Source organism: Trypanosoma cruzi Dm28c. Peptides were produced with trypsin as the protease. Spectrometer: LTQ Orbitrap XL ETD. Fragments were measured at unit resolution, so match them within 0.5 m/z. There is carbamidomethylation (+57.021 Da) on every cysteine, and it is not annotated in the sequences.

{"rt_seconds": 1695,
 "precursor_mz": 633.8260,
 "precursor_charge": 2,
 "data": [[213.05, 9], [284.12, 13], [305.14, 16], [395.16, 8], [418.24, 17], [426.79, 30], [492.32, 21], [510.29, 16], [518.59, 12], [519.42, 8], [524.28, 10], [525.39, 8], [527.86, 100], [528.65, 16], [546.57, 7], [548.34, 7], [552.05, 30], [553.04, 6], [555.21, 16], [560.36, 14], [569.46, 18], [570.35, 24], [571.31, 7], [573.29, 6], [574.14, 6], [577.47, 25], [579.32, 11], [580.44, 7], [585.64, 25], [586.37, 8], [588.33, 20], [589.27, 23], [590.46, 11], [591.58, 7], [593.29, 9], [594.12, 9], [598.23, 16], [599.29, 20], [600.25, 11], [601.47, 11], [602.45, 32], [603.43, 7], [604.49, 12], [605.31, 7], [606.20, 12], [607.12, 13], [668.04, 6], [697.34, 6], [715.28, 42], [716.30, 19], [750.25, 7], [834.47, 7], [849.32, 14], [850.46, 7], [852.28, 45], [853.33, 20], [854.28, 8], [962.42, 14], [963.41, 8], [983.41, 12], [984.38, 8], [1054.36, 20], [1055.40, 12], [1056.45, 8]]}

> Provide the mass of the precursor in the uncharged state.
It is 1265.637 Da, since (m/z − 1.00728) × 2 gives that value.

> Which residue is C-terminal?
K (lysine).

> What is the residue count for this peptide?
11 residues.

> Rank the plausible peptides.
- LVAMHCHLGTK	99%

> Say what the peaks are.
y3: 305.14
y4: 418.24
y5: 555.21
y6: 715.28
y7: 852.28
y7++: 426.79
y8: 983.41
y8++: 492.32
y9: 1054.36
y9++: 527.86
y10++: 577.47
b2: 213.05
b3: 284.12
b7: 849.32
b8: 962.42
b9++: 510.29
y6-H2O: 697.34
y7-H2O: 834.47
a5: 524.28
y6 13C: 716.30
b7 13C: 850.46
y7 13C: 853.33
b8 13C: 963.41
y8 13C: 984.38
y9 13C: 1055.40